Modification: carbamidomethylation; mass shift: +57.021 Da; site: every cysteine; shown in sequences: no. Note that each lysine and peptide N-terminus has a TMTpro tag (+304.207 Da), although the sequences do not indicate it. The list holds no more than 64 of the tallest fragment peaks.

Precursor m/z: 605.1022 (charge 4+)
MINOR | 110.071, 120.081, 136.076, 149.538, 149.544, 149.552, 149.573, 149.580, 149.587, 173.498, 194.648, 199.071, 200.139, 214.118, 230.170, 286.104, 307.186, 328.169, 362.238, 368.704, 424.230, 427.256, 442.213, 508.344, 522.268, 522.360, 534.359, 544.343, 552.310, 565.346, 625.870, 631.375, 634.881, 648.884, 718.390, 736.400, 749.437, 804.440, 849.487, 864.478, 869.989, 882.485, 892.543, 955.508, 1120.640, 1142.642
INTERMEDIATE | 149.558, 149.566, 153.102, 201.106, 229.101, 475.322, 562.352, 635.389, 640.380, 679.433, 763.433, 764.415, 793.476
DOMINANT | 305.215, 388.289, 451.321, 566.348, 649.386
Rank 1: GLSSDTKPMVNLDK (confidence 0.99)
Elemental formula: C87[13C]21H184N20[15N]6O32S
Intensity explained: 59%
Protein match: SAP domain-containing ribonucleoprotein (Sarnp, Q9D1J3)
Position in protein: 136-149
Order not fixed by the main ion series: T6-K7, P8-M9
Peak identities: 649.386: b4 | 451.321: y1 | 566.348: y2 | 305.215: tag ion | 229.101: PM internal | 763.433: b9++ | 201.106: PM-CO internal | 793.476: y4 | 764.415: b5 | 475.322: b2 | 562.352: b3 | 679.433: y3 | 640.380: b7-H2O++ | 869.989: b11++ | 362.238: b1 | 631.375: b4-H2O | 328.169: PMV internal | 534.359: a3 | 442.213: PMVN internal | 544.343: b3-H2O | 552.310: y7-NH3++ | 1120.640: y7 | 892.543: y5 | 214.118: VN internal

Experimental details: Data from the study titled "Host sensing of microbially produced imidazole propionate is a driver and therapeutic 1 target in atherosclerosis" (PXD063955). The sample originates from Mus musculus. Proteins were cut into peptides with trypsin. Which instrument and fragmentation? Orbitrap Fusion and HCD.